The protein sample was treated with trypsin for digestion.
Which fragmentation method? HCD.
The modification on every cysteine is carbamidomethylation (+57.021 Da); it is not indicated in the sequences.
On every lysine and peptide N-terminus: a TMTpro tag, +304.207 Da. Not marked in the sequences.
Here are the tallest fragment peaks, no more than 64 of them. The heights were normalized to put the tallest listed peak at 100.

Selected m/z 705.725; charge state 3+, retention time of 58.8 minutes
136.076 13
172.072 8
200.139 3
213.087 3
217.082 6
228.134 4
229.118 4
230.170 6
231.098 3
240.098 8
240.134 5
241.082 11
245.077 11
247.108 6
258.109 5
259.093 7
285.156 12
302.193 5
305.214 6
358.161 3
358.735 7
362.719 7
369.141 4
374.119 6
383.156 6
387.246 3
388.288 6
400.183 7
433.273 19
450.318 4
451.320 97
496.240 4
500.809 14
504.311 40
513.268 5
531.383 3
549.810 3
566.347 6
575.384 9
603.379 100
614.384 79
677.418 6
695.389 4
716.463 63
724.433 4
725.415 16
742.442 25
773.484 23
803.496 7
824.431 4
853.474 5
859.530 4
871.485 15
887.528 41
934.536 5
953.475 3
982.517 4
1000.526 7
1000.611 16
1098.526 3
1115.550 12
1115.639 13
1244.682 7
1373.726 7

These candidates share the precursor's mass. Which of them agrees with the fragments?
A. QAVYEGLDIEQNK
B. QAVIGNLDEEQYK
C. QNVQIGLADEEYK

The peptide is QAVIGNLDEEQYK (B). b and y ions matched to peaks: 4 for A, 16 for B and 4 for C.

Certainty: confident
Ions assigned: 136.08 (immonium Y), 172.07 (int(GN)), 200.14 (int(NL-CO)), 217.08 (int(DE-CO)), 228.13 (int(NL)), 229.12 (int(LD)), 231.10 (int(EE-CO)), 240.10 (int(EQ-H2O)), 241.08 (int(EE-H2O)), 245.08 (int(DE)), 258.11 (int(EQ)), 259.09 (int(EE)), 285.16 (int(IGN)), 305.21 (cleaved tag), 358.16 (int(LDE)), 374.12 (int(DEE)), 400.18 (int(GNLD)), 433.27 (b1), 451.32 (y1), 504.31 (b2), 575.38 (a3), 603.38 (b3), 614.38 (y2), 716.46 (b4), 724.43 (y3-H2O), 725.42 (y3-NH3), 742.44 (y3), 773.48 (b5), 853.47 (y4-H2O), 859.53 (a6), 871.49 (y4), 887.53 (b6), 982.52 (y5-H2O), 1000.53 (y5), 1000.61 (b7), 1098.53 (y6-NH3), 1115.55 (y6), 1115.64 (b8), 1244.68 (b9), 1373.73 (b10)